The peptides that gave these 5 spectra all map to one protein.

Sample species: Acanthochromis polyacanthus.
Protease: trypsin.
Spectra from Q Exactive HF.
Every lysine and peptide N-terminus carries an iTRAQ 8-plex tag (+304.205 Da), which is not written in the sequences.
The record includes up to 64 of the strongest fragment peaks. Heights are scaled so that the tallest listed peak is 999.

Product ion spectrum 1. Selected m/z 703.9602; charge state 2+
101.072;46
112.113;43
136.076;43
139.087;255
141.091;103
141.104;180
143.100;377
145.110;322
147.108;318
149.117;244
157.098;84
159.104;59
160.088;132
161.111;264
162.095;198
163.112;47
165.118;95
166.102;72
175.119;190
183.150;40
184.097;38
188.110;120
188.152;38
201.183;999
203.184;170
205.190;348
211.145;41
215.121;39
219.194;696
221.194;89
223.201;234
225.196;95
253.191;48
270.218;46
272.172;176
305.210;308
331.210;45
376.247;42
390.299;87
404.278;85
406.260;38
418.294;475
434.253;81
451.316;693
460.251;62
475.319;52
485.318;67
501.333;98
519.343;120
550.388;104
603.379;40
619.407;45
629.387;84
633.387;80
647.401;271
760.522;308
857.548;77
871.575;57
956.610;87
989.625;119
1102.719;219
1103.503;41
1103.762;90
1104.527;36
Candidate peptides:
  LTQPLVK, 95%
Interpreted peaks:
Q immonium: 101.072
intact tag: 305.210
a1: 390.299
b1: 418.294
y1: 451.316
b2-H2O: 501.333
b2: 519.343
y2: 550.388
a3: 619.407
b3-H2O: 629.387
b3: 647.401
y4: 760.522
b5: 857.548
b6: 956.610
y6: 989.625

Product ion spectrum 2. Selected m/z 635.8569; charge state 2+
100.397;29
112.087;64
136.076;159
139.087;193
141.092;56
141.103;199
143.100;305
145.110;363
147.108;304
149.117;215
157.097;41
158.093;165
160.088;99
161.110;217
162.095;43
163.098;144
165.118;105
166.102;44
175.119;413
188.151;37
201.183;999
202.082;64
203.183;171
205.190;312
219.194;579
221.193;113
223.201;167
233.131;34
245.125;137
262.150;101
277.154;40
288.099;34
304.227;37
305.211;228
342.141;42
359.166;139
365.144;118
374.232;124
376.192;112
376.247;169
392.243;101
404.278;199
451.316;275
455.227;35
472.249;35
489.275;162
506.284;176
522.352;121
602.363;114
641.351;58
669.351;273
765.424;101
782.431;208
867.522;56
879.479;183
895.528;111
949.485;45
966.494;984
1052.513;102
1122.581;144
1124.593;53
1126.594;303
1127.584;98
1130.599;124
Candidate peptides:
  SNYLLNSR, 99%
Interpreted peaks:
R-NH3 immonium: 112.087
Y immonium: 136.076
y1-NH3: 158.093
y1: 175.119
y2-NH3: 245.125
y2: 262.150
intact tag: 305.211
y3-NH3: 359.166
y3: 376.192
b1: 392.243
y4-NH3: 472.249
y4: 489.275
b2: 506.284
y5: 602.363
a3: 641.351
b3: 669.351
y6: 765.424
b4: 782.431
a5: 867.522
y7: 879.479
b5: 895.528

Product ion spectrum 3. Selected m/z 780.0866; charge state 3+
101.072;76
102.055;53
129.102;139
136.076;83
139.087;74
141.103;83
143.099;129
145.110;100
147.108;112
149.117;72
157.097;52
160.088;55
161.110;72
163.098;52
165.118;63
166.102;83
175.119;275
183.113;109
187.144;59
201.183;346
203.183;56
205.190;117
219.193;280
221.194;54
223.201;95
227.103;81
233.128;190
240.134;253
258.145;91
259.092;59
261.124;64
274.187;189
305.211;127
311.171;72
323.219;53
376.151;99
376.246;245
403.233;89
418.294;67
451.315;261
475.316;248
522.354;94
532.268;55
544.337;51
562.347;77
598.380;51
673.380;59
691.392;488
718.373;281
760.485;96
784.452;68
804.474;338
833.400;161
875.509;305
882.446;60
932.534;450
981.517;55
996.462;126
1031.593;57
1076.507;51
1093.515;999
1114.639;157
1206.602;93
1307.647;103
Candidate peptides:
  AVSELAGVTLPYDSVEEVR, 99%
Interpreted peaks:
E immonium: 102.055
int GV-CO: 129.102
Y immonium: 136.076
int GV: 157.097
y1: 175.119
int PY-CO: 233.128
int GVT-H2O: 240.134
int GVT: 258.145
int EE: 259.092
int PY: 261.124
y2: 274.187
intact tag: 305.211
int PYD: 376.151
b1: 376.246
y3: 403.233
b2: 475.316
y4: 532.268
b3-H2O: 544.337
b3: 562.347
b4-H2O: 673.380
b4: 691.392
y6: 718.373
b5: 804.474
y7: 833.400
b6: 875.509
b7: 932.534
y8: 996.462
b8: 1031.593
y9: 1093.515
b9-H2O: 1114.639
y10: 1206.602
y11: 1307.647

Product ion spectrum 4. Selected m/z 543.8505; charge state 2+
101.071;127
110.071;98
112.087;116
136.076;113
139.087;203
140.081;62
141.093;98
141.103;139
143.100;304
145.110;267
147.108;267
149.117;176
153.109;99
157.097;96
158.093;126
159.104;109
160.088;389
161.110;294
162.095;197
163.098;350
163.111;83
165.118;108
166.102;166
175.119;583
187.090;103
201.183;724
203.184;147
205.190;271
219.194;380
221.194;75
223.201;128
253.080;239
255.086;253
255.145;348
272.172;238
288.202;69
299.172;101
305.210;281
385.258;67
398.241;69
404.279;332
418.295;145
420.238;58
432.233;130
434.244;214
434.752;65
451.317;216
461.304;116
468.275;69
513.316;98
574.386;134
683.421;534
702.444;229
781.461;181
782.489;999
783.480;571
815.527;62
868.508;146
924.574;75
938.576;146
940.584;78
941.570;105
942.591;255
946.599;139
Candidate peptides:
  VGIQIPR, 99%
Interpreted peaks:
Q immonium: 101.071
R-NH3 immonium: 112.087
y1-NH3: 158.093
y1: 175.119
y2-NH3: 255.145
y2: 272.172
int GIQ: 299.172
y3: 385.258
b1: 404.279
b2: 461.304
y4: 513.316
b3: 574.386
y6: 683.421
b4: 702.444
b5: 815.527

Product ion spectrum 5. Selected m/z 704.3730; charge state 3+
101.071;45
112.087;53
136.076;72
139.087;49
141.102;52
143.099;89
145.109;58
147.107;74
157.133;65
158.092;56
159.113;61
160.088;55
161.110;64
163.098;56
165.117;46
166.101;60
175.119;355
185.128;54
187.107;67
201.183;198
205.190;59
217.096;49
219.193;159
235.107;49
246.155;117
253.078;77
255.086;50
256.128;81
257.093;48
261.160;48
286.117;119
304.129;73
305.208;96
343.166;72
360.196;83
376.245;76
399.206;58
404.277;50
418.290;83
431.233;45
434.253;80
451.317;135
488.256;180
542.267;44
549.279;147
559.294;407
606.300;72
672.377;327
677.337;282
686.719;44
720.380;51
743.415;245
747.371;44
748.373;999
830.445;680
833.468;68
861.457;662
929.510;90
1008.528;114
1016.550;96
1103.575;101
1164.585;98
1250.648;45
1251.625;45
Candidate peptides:
  EDGAAIFSSVSAIAQNAR, 99%
Interpreted peaks:
Q immonium: 101.071
R-NH3 immonium: 112.087
int AI-CO: 157.133
y1-NH3: 158.092
int SV-CO: 159.113
y1: 175.119
int AI: 185.128
int SV: 187.107
int FS-H2O: 217.096
int FS: 235.107
y2: 246.155
int IF: 261.160
y3-NH3: 343.166
y3: 360.196
b1: 434.253
y4: 488.256
y5-NH3: 542.267
b2: 549.279
y5: 559.294
b3: 606.300
y6: 672.377
b4: 677.337
a5: 720.380
y7: 743.415
b5: 748.373
y8: 830.445
a6: 833.468
b6: 861.457
y9: 929.510
b7: 1008.528
y10: 1016.550
y11: 1103.575
b9-H2O: 1164.585
y12: 1250.648

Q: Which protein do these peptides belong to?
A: NADH-ubiquinone oxidoreductase 75 kDa subunit, mitochondrial (A0A3Q1FZ46).

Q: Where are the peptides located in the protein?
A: VGIQIPR (60-66), LTQPLVK (306-312), SNYLLNSR (387-394), EDGAAIFSSVSAIAQNAR (488-505), AVSELAGVTLPYDSVEEVR (629-647).

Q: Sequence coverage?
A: They account for 59 of the protein's 731 residues (8%).